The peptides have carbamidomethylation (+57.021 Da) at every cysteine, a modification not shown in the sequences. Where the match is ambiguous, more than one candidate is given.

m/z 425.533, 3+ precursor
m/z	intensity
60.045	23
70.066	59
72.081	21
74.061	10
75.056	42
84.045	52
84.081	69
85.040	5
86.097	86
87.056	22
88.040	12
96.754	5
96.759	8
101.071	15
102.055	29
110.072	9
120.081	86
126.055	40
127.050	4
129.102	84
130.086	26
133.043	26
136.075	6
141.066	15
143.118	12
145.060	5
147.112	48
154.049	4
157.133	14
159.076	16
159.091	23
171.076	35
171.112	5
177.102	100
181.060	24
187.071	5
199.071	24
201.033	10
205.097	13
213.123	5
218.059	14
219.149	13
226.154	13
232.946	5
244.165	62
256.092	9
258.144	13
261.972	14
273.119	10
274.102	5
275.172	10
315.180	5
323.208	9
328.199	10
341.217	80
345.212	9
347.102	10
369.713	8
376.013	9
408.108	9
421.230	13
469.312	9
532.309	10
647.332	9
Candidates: {"ESGCGEWKPPK": "firm, 99%"}
Modified residues: only the fixed ones; Backbone bonds with an ion: 7 of 10; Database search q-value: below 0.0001; Order not shown by the fragments: E1-G3, G5-E6
Assignments: Imm-S = 60.045, Imm-P = 70.066, y_1^2 = 74.061, Imm-E-H2O = 84.045, Imm-K-NH3 = 84.081, a_1 = 102.055, y_1-H2O = 129.102, y_1-NH3 = 130.086, Imm-C(cam) = 133.043, y_1 = 147.112, Imm-W = 159.091, y_3^2 = 171.112, b_2-H2O = 199.071, y_2-H2O = 226.154, y_2 = 244.165, b_3-H2O = 256.092, b_3 = 274.102, y_3-H2O = 323.208, y_5^2 = 328.199, y_3 = 341.217, int CGE = 347.102, y_7^2 = 421.230, y_4 = 469.312

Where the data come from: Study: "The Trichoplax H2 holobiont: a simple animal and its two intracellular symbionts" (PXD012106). Sample from Trichoplax sp. H2. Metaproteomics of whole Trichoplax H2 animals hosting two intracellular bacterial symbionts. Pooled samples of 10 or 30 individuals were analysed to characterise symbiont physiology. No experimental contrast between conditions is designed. Experimental condition: material: whole animals. Protease used: trypsin. How were the spectra acquired? On Q Exactive, using HCD.